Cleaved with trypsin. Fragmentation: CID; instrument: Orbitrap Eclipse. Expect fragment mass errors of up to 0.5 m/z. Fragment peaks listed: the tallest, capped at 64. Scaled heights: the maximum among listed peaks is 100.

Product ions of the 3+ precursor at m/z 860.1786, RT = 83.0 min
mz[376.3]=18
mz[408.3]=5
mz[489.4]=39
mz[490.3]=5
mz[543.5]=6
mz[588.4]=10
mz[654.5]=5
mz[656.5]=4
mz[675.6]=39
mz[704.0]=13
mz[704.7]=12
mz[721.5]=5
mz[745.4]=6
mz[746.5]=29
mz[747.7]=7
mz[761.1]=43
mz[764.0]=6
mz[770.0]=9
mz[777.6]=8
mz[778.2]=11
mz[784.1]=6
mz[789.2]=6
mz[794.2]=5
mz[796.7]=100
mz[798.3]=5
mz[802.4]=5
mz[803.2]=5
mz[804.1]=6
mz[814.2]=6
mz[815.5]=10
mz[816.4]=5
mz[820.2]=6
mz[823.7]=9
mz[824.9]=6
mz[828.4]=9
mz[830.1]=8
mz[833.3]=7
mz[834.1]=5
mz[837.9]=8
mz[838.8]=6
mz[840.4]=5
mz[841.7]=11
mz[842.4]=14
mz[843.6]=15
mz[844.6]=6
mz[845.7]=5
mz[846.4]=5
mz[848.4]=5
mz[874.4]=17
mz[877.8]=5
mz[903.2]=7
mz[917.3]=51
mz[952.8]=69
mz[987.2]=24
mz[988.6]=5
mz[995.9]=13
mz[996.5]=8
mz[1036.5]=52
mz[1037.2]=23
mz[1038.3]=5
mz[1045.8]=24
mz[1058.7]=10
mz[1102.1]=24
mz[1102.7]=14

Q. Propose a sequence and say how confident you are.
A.
1) [+229.1629]-LK[+229.1629]DFGEC[+57.0215]VIALQASVIK[+229.1629]: 0.99

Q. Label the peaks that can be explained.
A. 376.3 is y1, 489.4 is y2, 588.4 is y3, 675.6 is y4, 746.5 is y5, 1058.7 is y8, 815.5 is b3, 408.3 is b3²⁺, 704.7 is b8²⁺, 761.1 is b9²⁺, 796.7 is b10²⁺, 917.3 is b12²⁺, 952.8 is b13²⁺, 995.9 is b14²⁺, 1045.8 is b15²⁺, 1102.1 is b16²⁺, 987.2 is b14-H2O²⁺, 1036.5 is b15-H2O²⁺, 490.3 is y2 M+1, 747.7 is y5 M+1, 816.4 is b3 M+1

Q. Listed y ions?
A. y1, y2, y3, y4, y5 and y8.

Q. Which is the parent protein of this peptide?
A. Tyrosine-protein kinase BAZ1B (Baz1b, Q9Z277), residues 1090 to 1106.

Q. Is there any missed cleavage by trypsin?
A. After K2; 1 in total.